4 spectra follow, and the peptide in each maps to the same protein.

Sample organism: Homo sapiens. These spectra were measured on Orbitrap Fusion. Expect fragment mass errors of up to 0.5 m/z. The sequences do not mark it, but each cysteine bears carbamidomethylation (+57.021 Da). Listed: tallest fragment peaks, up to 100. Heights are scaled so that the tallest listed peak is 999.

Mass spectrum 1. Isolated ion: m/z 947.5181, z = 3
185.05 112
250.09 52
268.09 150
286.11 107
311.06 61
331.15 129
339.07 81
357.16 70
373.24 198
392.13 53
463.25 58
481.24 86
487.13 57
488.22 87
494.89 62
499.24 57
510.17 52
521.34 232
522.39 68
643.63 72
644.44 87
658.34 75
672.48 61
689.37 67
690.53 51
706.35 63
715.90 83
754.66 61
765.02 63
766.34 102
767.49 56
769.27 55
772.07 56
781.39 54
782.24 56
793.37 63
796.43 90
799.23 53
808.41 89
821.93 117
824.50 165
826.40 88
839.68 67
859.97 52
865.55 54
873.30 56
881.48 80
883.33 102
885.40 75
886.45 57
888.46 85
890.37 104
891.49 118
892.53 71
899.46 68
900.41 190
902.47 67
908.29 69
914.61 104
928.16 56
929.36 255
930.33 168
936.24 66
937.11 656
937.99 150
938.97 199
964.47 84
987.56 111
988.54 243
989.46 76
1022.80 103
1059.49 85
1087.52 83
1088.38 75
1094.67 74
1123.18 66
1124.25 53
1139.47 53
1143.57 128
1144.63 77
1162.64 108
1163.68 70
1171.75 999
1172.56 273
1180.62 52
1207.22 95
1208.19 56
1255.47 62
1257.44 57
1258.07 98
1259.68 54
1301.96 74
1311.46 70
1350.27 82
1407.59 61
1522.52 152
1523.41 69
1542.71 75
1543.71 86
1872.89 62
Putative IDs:
1. AAPSTAPAEATPPK(+8)PGEAEAPPK(+8)HPGVLK(+8) (99%)
Matched peaks: 268.09 = y(2) | 521.34 = y(5) | 658.34 = y(6) | 891.49 = y(8) | 988.54 = y(9) | 494.89 = y(9)^2+ | 1059.49 = y(10) | 1259.68 = y(12) | 1542.71 = y(15) | 772.07 = y(15)^2+ | 888.46 = y(17)^2+ | 1872.89 = y(18) | 937.11 = y(18)^2+ | 987.56 = y(19)^2+ | 1087.52 = y(21)^2+ | 1123.18 = y(22)^2+ | 1171.75 = y(23)^2+ | 1207.22 = y(24)^2+ | 1258.07 = y(25)^2+ | 900.41 = y(27)^3+ | 499.24 = b(6) | 796.43 = b(9) | 481.24 = b(6)-H2O | 689.37 = b(15)-H2O^2+ | 1162.64 = b(13) or y(23)-H2O^2+ | 522.39 = y(5) iso1 | 892.53 = y(8) iso1 | 989.46 = y(9) iso1 | 1543.71 = y(15) iso1

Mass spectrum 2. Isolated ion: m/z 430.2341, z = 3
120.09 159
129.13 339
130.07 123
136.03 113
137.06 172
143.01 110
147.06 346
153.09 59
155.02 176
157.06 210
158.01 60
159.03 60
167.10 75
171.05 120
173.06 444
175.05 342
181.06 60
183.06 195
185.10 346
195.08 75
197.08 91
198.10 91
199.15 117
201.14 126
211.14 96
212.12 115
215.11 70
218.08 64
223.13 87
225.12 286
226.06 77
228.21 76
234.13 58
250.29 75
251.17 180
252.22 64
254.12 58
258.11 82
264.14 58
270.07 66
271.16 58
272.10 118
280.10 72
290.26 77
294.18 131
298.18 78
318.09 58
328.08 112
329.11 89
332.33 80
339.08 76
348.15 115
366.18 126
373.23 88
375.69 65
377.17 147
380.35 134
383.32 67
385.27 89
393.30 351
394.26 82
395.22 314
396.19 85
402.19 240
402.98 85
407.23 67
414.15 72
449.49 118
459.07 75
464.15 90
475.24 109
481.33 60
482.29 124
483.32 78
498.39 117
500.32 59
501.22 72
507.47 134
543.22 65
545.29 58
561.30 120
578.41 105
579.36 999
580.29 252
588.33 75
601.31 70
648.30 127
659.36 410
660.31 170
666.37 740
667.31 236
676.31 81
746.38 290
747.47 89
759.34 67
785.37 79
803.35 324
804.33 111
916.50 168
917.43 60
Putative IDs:
1. SSTPLHSPSPIR(+10) (99%)
Matched peaks: 185.10 = y(1) | 298.18 = y(2) | 395.22 = y(3) | 482.29 = y(4) | 579.36 = y(5) | 666.37 = y(6) | 803.35 = y(7) | 402.19 = y(7)^2+ | 916.50 = y(8) | 507.47 = y(9)^2+ | 601.31 = y(11)^2+ | 175.05 = b(2) | 373.23 = b(4) | 167.10 = y(1)-H2O | 561.30 = y(5)-H2O | 785.37 = y(7)-H2O | 393.30 = y(7)-H2O^2+ | 157.06 = b(2)-H2O | 258.11 = b(3)-H2O | 147.06 = a(2) | 396.19 = y(3) iso1 | 580.29 = y(5) iso1 | 667.31 = y(6) iso1 | 804.33 = y(7) iso1 | 917.43 = y(8) iso1

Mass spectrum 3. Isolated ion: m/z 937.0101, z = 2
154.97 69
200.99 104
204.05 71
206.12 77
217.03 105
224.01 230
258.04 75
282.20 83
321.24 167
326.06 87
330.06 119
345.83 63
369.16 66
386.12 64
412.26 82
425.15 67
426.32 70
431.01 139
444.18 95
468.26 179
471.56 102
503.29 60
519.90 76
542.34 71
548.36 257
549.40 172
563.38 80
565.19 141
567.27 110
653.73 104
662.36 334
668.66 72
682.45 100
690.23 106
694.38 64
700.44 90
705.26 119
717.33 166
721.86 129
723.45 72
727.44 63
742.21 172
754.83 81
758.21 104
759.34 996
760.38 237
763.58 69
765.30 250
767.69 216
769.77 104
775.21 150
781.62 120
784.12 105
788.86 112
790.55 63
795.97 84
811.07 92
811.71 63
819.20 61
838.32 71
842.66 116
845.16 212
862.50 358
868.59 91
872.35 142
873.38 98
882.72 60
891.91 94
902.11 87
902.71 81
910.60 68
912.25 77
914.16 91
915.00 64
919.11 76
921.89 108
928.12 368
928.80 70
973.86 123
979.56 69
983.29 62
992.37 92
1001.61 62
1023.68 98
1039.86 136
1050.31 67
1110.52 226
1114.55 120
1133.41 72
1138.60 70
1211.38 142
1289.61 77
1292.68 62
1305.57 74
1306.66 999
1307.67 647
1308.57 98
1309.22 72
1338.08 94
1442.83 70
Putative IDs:
1. EVDSK(+8)PVSQK(+8)PPPPSEK(+8) (99%)
Matched peaks: 154.97 = y(1) | 468.26 = y(4) | 565.19 = y(5) | 662.36 = y(6) | 759.34 = y(7) | 1023.68 = y(9) | 1110.52 = y(10) | 1306.66 = y(12) | 653.73 = y(12)^2+ | 1442.83 = y(13) | 721.86 = y(13)^2+ | 765.30 = y(14)^2+ | 872.35 = y(16)^2+ | 431.01 = b(4) | 567.27 = b(5) | 1114.55 = b(10) | 742.21 = y(7)-NH3 | 1289.61 = y(12)-NH3 | 326.06 = b(3)-H2O | 200.99 = a(2) | 928.12 = precursor-H2O^2+ | 760.38 = y(7) iso1 | 1307.67 = y(12) iso1

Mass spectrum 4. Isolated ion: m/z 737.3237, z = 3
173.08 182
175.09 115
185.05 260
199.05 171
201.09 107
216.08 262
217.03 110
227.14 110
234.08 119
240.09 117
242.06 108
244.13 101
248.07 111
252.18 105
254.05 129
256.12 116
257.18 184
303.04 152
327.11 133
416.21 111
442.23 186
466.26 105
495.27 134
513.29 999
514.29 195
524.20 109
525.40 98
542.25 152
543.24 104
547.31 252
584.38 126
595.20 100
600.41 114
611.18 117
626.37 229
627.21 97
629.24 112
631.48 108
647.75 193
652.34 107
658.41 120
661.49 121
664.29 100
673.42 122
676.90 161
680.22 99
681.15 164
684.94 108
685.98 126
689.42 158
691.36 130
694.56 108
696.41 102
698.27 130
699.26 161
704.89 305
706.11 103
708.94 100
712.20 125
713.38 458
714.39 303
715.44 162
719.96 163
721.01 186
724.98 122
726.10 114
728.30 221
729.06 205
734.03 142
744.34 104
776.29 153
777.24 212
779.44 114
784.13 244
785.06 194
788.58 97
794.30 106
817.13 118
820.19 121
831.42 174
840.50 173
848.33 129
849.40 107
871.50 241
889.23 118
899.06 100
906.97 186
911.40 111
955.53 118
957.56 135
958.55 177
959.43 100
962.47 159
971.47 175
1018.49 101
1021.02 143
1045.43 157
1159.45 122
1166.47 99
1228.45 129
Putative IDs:
1. SQSPAASDCSSSSSSASLPSSGR(+10) (99%)
Matched peaks: 185.05 = y(1) | 416.21 = y(4) | 513.29 = y(5) | 626.37 = y(6) | 713.38 = y(7) | 871.50 = y(9) | 958.55 = y(10) | 1045.43 = y(11) | 734.03 = y(15)^2+ | 216.08 = b(2) | 303.04 = b(3) | 542.25 = b(6) | 629.24 = b(7) | 744.34 = b(8) | 495.27 = y(5)-H2O | 696.41 = y(7)-NH3 | 199.05 = b(2)-NH3 | 704.89 = b(15)-H2O^2+ | 514.29 = y(5) iso1 | 627.21 = y(6) iso1 | 959.43 = y(10) iso1

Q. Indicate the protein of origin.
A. BAG family molecular chaperone regulator 3 (BAG3, O95817).

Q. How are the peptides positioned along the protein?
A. SQSPAASDCSSSSSSASLPSSGR (171-193), SSTPLHSPSPIR (283-294), EVDSKPVSQKPPPPSEK (345-361), AAPSTAPAEATPPKPGEAEAPPKHPGVLK (396-424).

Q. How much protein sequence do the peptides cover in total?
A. 81 of 575 residues covered (14%).